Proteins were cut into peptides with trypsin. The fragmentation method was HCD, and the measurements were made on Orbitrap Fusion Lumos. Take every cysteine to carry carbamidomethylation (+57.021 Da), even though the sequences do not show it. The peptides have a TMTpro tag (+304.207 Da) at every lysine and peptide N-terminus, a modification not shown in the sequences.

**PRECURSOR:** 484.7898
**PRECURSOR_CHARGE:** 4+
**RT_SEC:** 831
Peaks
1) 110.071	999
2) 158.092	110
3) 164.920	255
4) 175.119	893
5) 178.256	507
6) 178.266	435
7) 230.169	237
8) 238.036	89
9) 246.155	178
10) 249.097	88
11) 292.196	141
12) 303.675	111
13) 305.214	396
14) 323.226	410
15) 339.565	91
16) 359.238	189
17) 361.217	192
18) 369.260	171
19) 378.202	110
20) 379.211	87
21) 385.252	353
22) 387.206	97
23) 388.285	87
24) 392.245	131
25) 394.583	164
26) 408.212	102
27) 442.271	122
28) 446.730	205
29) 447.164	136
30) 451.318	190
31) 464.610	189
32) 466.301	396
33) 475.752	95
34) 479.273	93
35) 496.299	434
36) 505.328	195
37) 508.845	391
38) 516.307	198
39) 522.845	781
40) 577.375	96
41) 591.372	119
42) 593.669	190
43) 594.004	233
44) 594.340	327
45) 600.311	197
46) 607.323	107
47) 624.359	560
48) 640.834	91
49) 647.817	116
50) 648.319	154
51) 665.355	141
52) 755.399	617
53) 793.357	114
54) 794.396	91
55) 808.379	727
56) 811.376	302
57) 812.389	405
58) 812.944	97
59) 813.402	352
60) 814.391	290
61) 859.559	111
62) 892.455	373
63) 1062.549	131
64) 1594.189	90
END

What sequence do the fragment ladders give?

The neutral mass calculated from the precursor m/z 484.7898 and charge 4+ is 1935.130 Da.

Beginning at water plus a proton (19.018), read the y ions from the C-terminus:
y1 175.119: +156.101 = R
y2 246.155: +71.036 = A
y3 359.238: +113.083 = L/I
y4 496.299: +137.061 = H
y5 624.359: +128.060 = Q
y6 755.399: +131.040 = M
y7 892.455: +137.056 = H
y9 1062.549: +170.094 = perhaps A + V, or G + L/I (order unknown)
Last y ion to MH+: 873.59 = a stretch that the mass alone does not identify

So far the sequence reads {873.59}{170.094}HMQHLAR, with masses in place of the unread parts. Mass does not tell L from I, so L stands for either.

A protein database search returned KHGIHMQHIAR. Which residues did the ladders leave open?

(tmtpro)-K(tmtpro)H weighs 873.568, for the gap of 873.59.
GI weighs 170.106, for the gap of 170.094.
Its calculated mass is 1935.123 Da, and the precursor gives 1935.130.

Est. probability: 0.99
Peak identities: {"y1": 175.12, "y2": 246.16, "y3": 359.24, "y4": 496.30, "y5": 624.36, "y6": 755.40, "y6++": 378.20, "y7": 892.46, "y7++": 446.73, "y9": 1062.55, "y10++": 600.31, "b1++": 369.26, "b2+++": 292.20, "b3++": 466.30, "b4++": 522.85, "b5++": 591.37, "b5+++": 394.58, "y1-NH3": 158.09, "y4-NH3": 479.27, "y5-NH3": 607.32, "Imm-H": 110.07, "intact tag": 305.21}